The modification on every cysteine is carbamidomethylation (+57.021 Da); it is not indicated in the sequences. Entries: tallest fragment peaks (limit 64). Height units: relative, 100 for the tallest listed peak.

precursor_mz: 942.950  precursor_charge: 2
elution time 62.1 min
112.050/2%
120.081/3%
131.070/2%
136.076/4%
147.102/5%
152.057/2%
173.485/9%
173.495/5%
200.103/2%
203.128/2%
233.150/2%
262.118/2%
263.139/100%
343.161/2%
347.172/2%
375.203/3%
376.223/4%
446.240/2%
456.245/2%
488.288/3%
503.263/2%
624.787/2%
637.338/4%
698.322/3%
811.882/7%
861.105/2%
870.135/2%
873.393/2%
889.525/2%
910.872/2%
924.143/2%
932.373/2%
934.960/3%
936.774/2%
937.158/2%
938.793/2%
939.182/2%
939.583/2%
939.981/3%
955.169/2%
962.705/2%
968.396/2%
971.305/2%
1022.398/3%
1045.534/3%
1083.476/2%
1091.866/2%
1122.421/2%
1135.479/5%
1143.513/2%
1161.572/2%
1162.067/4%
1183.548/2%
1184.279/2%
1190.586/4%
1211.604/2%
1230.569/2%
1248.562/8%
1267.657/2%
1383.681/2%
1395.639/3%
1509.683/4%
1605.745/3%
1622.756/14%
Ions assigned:
263.139 y2+
1622.756 b14+
1248.562 b11+
1135.479 b10+
1509.683 b13+
637.338 y5+
376.223 y3+
1395.639 b12+
1022.398 b9+
1605.745 b14-NH3+
120.081 imm. F
488.288 int(LLFN)
375.203 int(LFN)
262.118 int(FN)
1230.569 b11-H2O+
Candidate: FVESDADEELLFNIPF 0.90
Modifications: none; Calculated monoisotopic mass: 1883.8829 Da; Intensity explained: 57%; Cleavages seen: 6 of 15; Measured neutral mass: 1883.885 Da; Termini: one end was not made by the enzyme; Order not shown by the fragments: F1-E9, P15-F16

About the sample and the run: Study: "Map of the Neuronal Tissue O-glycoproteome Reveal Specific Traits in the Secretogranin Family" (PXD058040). Source species: Homo sapiens. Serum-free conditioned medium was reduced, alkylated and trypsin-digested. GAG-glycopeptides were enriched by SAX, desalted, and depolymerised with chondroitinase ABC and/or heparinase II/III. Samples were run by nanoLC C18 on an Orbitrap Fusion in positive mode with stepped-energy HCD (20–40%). Sample details: strain: SH-SY5Y; material: conditioned culture medium (secretome); genotype: wild type; medium: serum-free RPMI. Cleaved with trypsin. Acquisition: HCD on Orbitrap Fusion.